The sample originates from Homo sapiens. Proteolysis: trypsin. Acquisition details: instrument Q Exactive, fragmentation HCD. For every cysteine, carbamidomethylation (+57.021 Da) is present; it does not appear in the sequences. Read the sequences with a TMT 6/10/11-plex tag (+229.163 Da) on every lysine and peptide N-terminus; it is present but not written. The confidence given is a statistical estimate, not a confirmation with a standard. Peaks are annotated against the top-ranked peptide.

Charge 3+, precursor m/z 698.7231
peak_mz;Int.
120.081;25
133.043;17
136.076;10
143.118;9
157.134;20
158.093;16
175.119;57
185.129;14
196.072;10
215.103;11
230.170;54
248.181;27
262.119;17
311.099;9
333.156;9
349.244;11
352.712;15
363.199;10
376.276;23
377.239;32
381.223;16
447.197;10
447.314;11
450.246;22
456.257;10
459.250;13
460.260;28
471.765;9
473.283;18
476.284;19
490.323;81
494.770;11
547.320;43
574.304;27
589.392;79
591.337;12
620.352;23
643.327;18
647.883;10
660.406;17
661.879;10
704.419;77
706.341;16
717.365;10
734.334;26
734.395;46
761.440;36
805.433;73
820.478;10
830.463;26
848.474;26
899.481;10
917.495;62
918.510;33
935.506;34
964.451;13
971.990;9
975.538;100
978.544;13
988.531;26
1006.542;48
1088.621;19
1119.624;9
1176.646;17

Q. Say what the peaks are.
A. {"y1 +R": 175.119, "y4 +NAI": 473.283, "y5 +F": 620.352, "y6 +N": 734.395, "y7 +A": 805.433, "y8 +L": 918.510, "y9 +G": 975.538, "y10 +L": 1088.621, "b1 +F": 377.239, "b2 +L": 490.323, "b3 +V": 589.392, "b4 +D": 704.419, "b5 +G": 761.440, "b6 +S": 848.474, "b7 +S": 935.506, "b8 +A": 1006.542, "b9 +L": 1119.624, "b10 +G": 1176.646, "y1-NH3": 158.093, "y4-NH3": 456.257, "y6-NH3": 717.365, "b6-H2O": 830.463, "b7-H2O": 917.495, "b8-H2O": 988.531, "a1": 349.244, "a6": 820.478, "a8": 978.544, "internal AL-CO": 157.134, "internal AL": 185.129, "internal VD": 215.103, "internal NF": 262.119, "internal ANF": 333.156, "internal ANFN": 447.197, "immonium F": 120.081, "tag ion": 230.170}

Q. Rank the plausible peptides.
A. FLVDGSSALGLANFNAIR
Est. probability: 99%